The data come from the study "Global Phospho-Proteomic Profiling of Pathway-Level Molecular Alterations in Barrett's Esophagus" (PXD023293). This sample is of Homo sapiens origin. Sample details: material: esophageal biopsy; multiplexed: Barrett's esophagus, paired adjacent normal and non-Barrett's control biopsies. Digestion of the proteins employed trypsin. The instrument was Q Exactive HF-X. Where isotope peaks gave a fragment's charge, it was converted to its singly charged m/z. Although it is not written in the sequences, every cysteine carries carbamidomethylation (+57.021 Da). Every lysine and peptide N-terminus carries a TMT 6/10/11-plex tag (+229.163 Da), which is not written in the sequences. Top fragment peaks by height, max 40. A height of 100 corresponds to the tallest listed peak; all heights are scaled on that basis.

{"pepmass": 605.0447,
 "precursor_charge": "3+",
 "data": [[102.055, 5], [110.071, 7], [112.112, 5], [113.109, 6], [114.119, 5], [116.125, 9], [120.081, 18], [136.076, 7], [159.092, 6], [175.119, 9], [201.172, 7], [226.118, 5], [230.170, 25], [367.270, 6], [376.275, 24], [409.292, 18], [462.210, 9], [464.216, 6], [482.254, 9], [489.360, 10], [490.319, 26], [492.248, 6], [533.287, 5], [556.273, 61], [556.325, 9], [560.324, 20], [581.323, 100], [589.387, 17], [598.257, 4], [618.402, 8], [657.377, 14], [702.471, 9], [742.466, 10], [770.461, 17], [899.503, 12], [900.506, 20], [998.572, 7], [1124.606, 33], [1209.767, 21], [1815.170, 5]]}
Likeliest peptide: SVSGPIEVLLVNK, 0.99
PTMs: only the fixed ones
Monoisotopic mass: 1812.1126 Da
Precursor error: -0.2 ppm
Cleavages seen: 9 of 12
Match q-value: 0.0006
Organism: Homo sapiens
Assignments: 102.055: imm. E, 230.170: intact tag, 376.275: y1+, 490.319: y2+, 560.324: b4+, 589.387: y3+, 618.402: y9-H2O++, 657.377: b5+, 702.471: y4+, 742.466: a6+, 770.461: b6+, 899.503: b7+, 998.572: b8+